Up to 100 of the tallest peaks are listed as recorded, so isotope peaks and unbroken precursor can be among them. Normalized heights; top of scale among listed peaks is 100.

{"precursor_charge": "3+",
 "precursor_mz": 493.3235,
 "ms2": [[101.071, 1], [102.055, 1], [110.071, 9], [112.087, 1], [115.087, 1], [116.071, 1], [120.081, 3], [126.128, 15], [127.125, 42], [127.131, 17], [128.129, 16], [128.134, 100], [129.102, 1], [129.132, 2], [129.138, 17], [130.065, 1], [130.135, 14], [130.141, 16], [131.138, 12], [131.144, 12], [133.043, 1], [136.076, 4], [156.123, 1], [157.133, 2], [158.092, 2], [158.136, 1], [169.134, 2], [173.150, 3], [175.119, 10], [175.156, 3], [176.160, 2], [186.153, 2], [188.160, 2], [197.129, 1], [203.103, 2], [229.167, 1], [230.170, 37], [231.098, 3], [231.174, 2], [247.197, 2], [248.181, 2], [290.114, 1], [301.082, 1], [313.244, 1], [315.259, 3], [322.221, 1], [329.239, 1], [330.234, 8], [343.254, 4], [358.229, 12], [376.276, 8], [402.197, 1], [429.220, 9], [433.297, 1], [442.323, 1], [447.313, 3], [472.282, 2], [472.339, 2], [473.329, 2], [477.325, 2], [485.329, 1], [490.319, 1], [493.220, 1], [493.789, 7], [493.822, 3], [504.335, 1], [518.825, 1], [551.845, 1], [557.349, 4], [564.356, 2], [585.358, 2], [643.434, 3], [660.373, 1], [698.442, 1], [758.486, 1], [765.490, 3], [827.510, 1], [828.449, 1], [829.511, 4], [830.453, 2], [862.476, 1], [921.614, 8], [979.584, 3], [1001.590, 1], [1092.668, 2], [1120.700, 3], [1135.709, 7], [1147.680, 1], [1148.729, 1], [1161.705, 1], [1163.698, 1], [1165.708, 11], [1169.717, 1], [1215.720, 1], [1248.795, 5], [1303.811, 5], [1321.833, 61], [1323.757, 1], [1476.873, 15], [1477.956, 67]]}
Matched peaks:
| m/z | ion |
|---|---|
| 126.128 | tag reporter |
| 127.125 | tag reporter |
| 127.131 | tag reporter |
| 128.129 | tag reporter |
| 128.134 | tag reporter |
| 129.132 | tag reporter |
| 129.138 | tag reporter |
| 130.135 | tag reporter |
| 130.141 | tag reporter |
| 131.138 | tag reporter |
| 131.144 | tag reporter |
| 230.170 | cleaved tag |
| 231.174 | cleaved tag M+1 |
| 315.259 | a1 |
| 343.254 | b1 |
| 376.276 | y1 |
| 442.323 | b2 |
| 477.325 | y2 |
| 518.825 | y5^2 |
| 551.845 | b6^2 |
| 557.349 | b3 |
| 564.356 | y3 |
| 921.614 | y4 |
| 1135.709 | y6 |
| 1477.956 | p |
Matches:
* (tmt)-IVDK(tmt)STK(tmt) - 90%
Calculated mass: 1476.9484 Da; Matched intensity: 62%; Cleavages seen: 6 of 6; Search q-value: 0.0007; Species: Homo sapiens; Observed mass: 1476.949 Da

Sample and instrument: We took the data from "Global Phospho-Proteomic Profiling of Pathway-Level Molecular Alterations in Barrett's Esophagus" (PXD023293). Derived from Homo sapiens. Recorded for this sample: material: esophageal biopsy; multiplexed: Barrett's esophagus, paired adjacent normal and non-Barrett's control biopsies. Protein cleavage by trypsin. Note that the instrument was Q Exactive HF-X. Fragment m/z values are singly charged equivalents where a charge could be assigned, and as recorded otherwise.